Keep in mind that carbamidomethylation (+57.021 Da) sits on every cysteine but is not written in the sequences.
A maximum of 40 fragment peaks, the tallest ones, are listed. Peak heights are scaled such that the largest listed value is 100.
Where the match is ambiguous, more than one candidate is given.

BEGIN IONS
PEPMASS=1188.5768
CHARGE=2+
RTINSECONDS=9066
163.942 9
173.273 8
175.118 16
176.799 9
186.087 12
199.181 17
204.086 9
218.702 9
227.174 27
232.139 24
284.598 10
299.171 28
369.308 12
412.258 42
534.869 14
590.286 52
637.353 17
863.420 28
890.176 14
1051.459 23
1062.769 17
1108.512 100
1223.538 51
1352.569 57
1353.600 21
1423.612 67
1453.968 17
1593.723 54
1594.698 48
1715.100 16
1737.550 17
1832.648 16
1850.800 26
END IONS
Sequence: ILANLEQGLAEDGGMSSVTQEGR selected as M+1
Estimated confidence: probable, 90%
Elemental formula: C97H163N29O38S | Theoretical neutral mass: 2374.1435 Da | Matched intensity: 70% | Cleavages seen: 12 of 22 | Source protein: Trafficking protein particle complex subunit 12 (TRAPPC12, Q8WVT3) | Protein positions: 511-533 | Order taken from the database: A3-N4, E6-Q7, G8-L9, G13-M15, S16-V18, T19-E21
Explained peaks:
175.118	y(1)
186.087	internal AN
199.181	a(2)
227.174	b(2)
232.139	y(2)
299.171	internal LAN
412.258	b(4)
590.286	y(5)
637.353	b(6)-NH3
863.420	y(8)
1108.512	y(11)
1223.538	y(12)
1352.569	y(13)
1423.612	y(14)
1593.723	y(16)
1850.800	y(18)

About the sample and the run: Origin (species): Homo sapiens. The protease used was trypsin. Fragmented by HCD.